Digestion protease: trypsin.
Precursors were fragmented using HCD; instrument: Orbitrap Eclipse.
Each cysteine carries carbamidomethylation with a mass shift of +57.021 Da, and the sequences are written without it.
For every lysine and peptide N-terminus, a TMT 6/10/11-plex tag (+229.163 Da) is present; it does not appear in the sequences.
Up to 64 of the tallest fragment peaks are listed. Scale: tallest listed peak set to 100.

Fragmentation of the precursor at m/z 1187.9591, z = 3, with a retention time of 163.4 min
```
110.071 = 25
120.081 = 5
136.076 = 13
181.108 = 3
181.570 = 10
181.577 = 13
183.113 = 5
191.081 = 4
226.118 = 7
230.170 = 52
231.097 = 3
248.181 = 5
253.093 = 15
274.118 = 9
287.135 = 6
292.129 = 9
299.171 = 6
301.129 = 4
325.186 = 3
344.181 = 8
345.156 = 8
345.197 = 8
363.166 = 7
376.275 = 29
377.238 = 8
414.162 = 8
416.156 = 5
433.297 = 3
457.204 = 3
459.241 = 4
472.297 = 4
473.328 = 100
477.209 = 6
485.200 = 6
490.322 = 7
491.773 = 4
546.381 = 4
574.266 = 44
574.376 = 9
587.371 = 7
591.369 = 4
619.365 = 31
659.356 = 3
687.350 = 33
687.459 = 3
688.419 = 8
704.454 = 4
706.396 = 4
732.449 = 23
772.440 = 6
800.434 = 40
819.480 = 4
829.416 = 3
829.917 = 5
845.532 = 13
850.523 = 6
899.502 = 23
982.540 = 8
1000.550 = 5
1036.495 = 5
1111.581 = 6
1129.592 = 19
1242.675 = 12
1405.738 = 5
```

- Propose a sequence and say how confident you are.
  DNDLLVTELYHDPSNDAVTALSVYLTPK
Confidence: almost certain, 99%

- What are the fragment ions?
  Imm-H	110.071
Imm-Y	136.076
cleaved tag	230.170
TE internal	231.097
HD internal	253.093
YH internal	301.129
TEL internal	344.181
b1	345.197
y1	376.275
DPSN internal	414.162
YHD internal	416.156
b2	459.241
y2	473.328
PSNDA internal	485.200
b3	574.266
y3	574.376
a4	659.356
b4	687.350
y4	687.459
a5	772.440
b5	800.434
b12^2	829.416
b12^2 13C	829.917
y5	850.523
b6	899.502
b7-18	982.540
b7	1000.550
b8-18	1111.581
b8	1129.592
b9	1242.675
b10	1405.738

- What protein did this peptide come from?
  BTB/POZ domain-containing protein KCTD3 (Kctd3, Q8BFX3), residues 352 to 379.

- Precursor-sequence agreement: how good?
  A theoretical m/z of 1187.9625 puts the error at -2.8 ppm.